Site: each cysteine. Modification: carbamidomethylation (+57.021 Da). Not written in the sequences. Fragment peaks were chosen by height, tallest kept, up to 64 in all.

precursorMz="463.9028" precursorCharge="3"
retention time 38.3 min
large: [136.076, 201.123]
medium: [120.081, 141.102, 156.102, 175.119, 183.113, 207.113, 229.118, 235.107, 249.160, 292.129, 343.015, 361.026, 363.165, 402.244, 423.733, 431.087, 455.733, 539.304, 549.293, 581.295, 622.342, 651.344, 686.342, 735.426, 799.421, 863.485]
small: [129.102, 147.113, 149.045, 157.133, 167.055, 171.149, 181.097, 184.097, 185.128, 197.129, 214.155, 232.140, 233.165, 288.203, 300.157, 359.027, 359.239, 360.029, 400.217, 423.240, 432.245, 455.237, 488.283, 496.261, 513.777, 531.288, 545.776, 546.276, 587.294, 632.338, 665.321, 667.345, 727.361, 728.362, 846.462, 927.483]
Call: DIAYQLM(+15.99)HNIR
Assignment confidence: firm
Modifications: oxidation on M7
Chemical formula: C60H96N18O18S
Calculated monoisotopic mass: 1388.6871 Da
Mass error: -0.4 ppm
Share of listed intensity explained: 65%
Bonds covered: 9 of 10
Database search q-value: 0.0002
Neutral mass: 1388.687 Da
Peak annotations: 175.12 -> y1+, 288.20 -> y2+, 402.24 -> y3+, 539.30 -> y4+, 686.34 -> y5+, 799.42 -> y6+, 400.22 -> y6++, 927.48 -> y7+, 545.78 -> y8++, 581.30 -> y9++, 229.12 -> b2+, 300.16 -> b3+, 622.34 -> y5-CH4SO+, 735.43 -> y6-CH4SO+, 863.49 -> y7-CH4SO+, 455.73 -> y7-NH3++, 513.78 -> y8-CH4SO++, 549.29 -> y9-CH4SO++, 201.12 -> a2+, 157.13 -> internal IA-CO, 185.13 -> internal IA, 207.11 -> internal AY-CO, 235.11 -> internal AY, 292.13 -> internal YQ, 363.17 -> internal AYQ, 136.08 -> imm Y, 546.28 -> y8++ M+1

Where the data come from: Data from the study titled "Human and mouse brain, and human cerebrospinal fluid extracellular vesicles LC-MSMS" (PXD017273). Organisms in this study: Homo sapiens and Mus musculus. The sample: material: cerebrospinal fluid extracellular vesicles; extract: phosphatidylserine affinity capture (MagCapture), in-gel digestion. Proteins were digested with trypsin. Spectra were recorded on Q Exactive HF using HCD fragmentation.